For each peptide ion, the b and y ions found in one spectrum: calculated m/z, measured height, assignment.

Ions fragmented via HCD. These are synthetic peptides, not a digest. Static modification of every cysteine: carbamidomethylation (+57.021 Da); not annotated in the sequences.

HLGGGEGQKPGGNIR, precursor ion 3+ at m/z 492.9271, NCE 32
- mz 175.119 intens 50 y1
- mz 251.150 intens 230 b2
- mz 276.132 intens 10 b6^2+
- mz 307.174 intens 210 y6^2+
- mz 308.172 intens 20 b3
- mz 365.193 intens 10 b4
- mz 371.222 intens 50 y7^2+
- mz 422.215 intens 30 b5
- mz 459.267 intens 20 y4
- mz 463.762 intens 40 y9^2+
- mz 481.246 intens 10 b10^2+
- mz 516.289 intens 130 y5
- mz 551.257 intens 90 b6
- mz 585.305 intens 20 y12^2+
- mz 608.279 intens 70 b7
- mz 613.342 intens 1000 y6
- mz 613.815 intens 350 y13^2+
- mz 670.357 intens 130 y14^2+
- mz 736.337 intens 170 b8
- mz 741.437 intens 70 y7
- mz 864.432 intens 40 b9
- mz 926.517 intens 20 y9

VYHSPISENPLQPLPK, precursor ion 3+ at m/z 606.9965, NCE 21
- mz 244.166 intens 196 y2
- mz 392.703 intens 20 b7^2+
- mz 396.753 intens 1000 y7^2+
- mz 400.198 intens 39 b3
- mz 453.774 intens 314 y8^2+
- mz 454.302 intens 314 y4
- mz 457.224 intens 137 b8^2+
- mz 487.230 intens 59 b4
- mz 514.246 intens 471 b9^2+
- mz 518.295 intens 39 y9^2+
- mz 561.811 intens 39 y10^2+
- mz 562.772 intens 157 b10^2+
- mz 582.361 intens 235 y5
- mz 619.314 intens 98 b11^2+
- mz 683.344 intens 118 b12^2+
- mz 695.445 intens 157 y6
- mz 697.367 intens 196 b6
- mz 784.399 intens 98 b7
- mz 788.412 intens 59 b14^2+
- mz 792.498 intens 843 y7
- mz 906.541 intens 137 y8
- mz 913.441 intens 216 b8
- mz 1027.484 intens 333 b9

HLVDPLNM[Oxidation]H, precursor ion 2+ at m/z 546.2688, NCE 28
- mz 156.077 intens 312 y1
- mz 251.150 intens 1000 b2
- mz 303.112 intens 104 y2
- mz 350.219 intens 125 b3
- mz 417.155 intens 146 y3
- mz 465.246 intens 604 b4
- mz 627.292 intens 896 y5
- mz 675.382 intens 83 b6
- mz 742.319 intens 167 y6
- mz 789.425 intens 125 b7
- mz 841.387 intens 500 y7
- mz 936.461 intens 167 b8
- mz 954.471 intens 188 y8

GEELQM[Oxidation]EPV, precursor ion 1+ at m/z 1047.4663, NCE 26
- mz 187.071 intens 30 b2
- mz 215.139 intens 210 y2
- mz 316.114 intens 130 b3
- mz 429.198 intens 100 b4
- mz 491.217 intens 190 y4
- mz 557.257 intens 160 b5
- mz 619.276 intens 130 y5
- mz 704.292 intens 290 b6
- mz 732.360 intens 70 y6
- mz 833.335 intens 1000 b7
- mz 930.387 intens 30 b8

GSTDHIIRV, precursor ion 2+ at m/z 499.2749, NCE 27
- mz 118.086 intens 293 y1
- mz 145.061 intens 146 b2
- mz 274.187 intens 390 y2
- mz 319.211 intens 805 y5^2+
- mz 361.135 intens 98 b4
- mz 376.724 intens 415 y6^2+
- mz 387.271 intens 708 y3
- mz 427.248 intens 927 y7^2+
- mz 440.735 intens 1000 b8^2+
- mz 470.764 intens 512 y8^2+
- mz 498.194 intens 488 b5
- mz 500.355 intens 927 y4
- mz 611.278 intens 390 b6
- mz 637.414 intens 708 y5
- mz 724.362 intens 219 b7
- mz 752.441 intens 463 y6
- mz 853.489 intens 195 y7

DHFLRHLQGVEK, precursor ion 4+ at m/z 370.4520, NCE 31
- mz 147.113 intens 505 y1
- mz 188.116 intens 40 y3^2+
- mz 253.093 intens 990 b2
- mz 269.473 intens 121 b6^3+
- mz 276.155 intens 465 y2
- mz 307.168 intens 71 b7^3+
- mz 335.177 intens 283 b5^2+
- mz 337.198 intens 40 y6^2+
- mz 349.854 intens 111 b8^3+
- mz 368.861 intens 91 b9^3+
- mz 375.224 intens 121 y3
- mz 400.162 intens 323 b3
- mz 403.706 intens 1000 b6^2+
- mz 405.727 intens 20 y7^2+
- mz 409.572 intens 61 y10^3+
- mz 432.245 intens 687 y4
- mz 455.258 intens 40 y11^3+
- mz 460.248 intens 252 b7^2+
- mz 513.246 intens 71 b4
- mz 524.278 intens 212 b8^2+
- mz 540.320 intens 20 y9^2+
- mz 552.789 intens 434 b9^2+
- mz 560.304 intens 81 y5
- mz 602.323 intens 20 b10^2+
- mz 613.854 intens 30 y10^2+
- mz 669.347 intens 535 b5
- mz 806.406 intens 414 b6
- mz 919.490 intens 51 b7

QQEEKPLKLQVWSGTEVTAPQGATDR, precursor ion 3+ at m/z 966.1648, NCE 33
- mz 175.119 intens 361 y1
- mz 257.124 intens 131 b2
- mz 290.146 intens 33 y2
- mz 372.685 intens 131 y7^2+
- mz 386.167 intens 66 b3
- mz 391.194 intens 33 y3
- mz 508.262 intens 16 y10^2+
- mz 515.210 intens 49 b4
- mz 519.252 intens 164 y5
- mz 547.814 intens 33 b9^2+
- mz 647.311 intens 49 y6
- mz 744.363 intens 1000 y7
- mz 815.401 intens 377 y8
- mz 853.441 intens 66 b7
- mz 916.448 intens 738 y9
- mz 1015.517 intens 410 y10
- mz 1144.559 intens 197 y11
- mz 1245.607 intens 115 y12
- mz 1302.628 intens 344 y13
- mz 1321.747 intens 33 b11
- mz 1389.661 intens 443 y14
- mz 1575.740 intens 295 y15
- mz 1674.808 intens 66 y16

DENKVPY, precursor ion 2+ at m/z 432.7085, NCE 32
- mz 182.081 intens 130 y1
- mz 245.077 intens 220 b2
- mz 279.134 intens 1000 y2
- mz 359.120 intens 80 b3
- mz 378.202 intens 40 y3
- mz 487.215 intens 130 b4
- mz 506.297 intens 20 y4
- mz 586.283 intens 380 b5
- mz 620.340 intens 10 y5

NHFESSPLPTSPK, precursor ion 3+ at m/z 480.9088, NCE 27
- mz 147.113 intens 20 y1
- mz 244.166 intens 80 y2
- mz 252.109 intens 60 b2
- mz 265.153 intens 200 y5^2+
- mz 331.198 intens 60 y3
- mz 370.221 intens 110 y7^2+
- mz 399.178 intens 40 b3
- mz 400.172 intens 50 b7^2+
- mz 432.245 intens 30 y4
- mz 528.220 intens 60 b4
- mz 529.298 intens 1000 y5
- mz 615.252 intens 60 b5
- mz 642.382 intens 50 y6
- mz 702.284 intens 330 b6
- mz 739.435 intens 130 y7
- mz 912.421 intens 30 b8